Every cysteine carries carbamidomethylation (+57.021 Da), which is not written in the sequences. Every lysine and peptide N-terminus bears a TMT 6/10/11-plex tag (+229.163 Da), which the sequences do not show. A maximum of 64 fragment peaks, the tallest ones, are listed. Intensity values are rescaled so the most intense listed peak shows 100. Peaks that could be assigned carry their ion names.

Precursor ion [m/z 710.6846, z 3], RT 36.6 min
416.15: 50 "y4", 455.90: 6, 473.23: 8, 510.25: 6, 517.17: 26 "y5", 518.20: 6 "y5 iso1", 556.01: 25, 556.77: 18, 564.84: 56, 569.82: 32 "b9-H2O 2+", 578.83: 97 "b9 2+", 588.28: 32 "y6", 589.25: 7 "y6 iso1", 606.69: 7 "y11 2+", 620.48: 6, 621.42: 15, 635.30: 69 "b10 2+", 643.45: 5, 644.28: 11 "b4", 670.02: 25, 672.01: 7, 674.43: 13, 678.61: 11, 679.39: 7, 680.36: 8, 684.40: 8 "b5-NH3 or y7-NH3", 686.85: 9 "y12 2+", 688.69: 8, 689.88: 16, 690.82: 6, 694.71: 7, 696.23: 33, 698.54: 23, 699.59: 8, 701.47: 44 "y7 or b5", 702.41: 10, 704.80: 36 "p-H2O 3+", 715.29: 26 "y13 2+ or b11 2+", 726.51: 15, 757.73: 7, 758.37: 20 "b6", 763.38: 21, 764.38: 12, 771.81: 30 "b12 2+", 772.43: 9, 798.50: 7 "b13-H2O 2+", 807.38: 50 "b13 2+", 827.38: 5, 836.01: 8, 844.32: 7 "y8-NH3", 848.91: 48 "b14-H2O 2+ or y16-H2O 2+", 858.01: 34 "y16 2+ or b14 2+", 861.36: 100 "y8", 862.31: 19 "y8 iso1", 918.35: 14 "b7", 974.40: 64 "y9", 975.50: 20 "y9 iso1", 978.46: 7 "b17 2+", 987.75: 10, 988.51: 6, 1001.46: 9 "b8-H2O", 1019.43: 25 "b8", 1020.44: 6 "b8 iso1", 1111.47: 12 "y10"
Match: SVNNGGCTHLCLATPGSR [99%]
Mods: only the fixed ones | Intensity explained: 69% | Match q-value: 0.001 | Protein match: Nidogen-1 (NID1, P14543) | Protein positions: 1213-1230 | Protein's organism: Homo sapiens | Precursor neutral mass: 2129.032 Da

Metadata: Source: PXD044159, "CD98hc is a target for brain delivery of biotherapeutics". Sampled organism(s): Homo sapiens. Enzymatic digestion was performed using trypsin. Which instrument and fragmentation? Orbitrap Fusion and CID. Fragment m/z values are accurate only to about 0.5.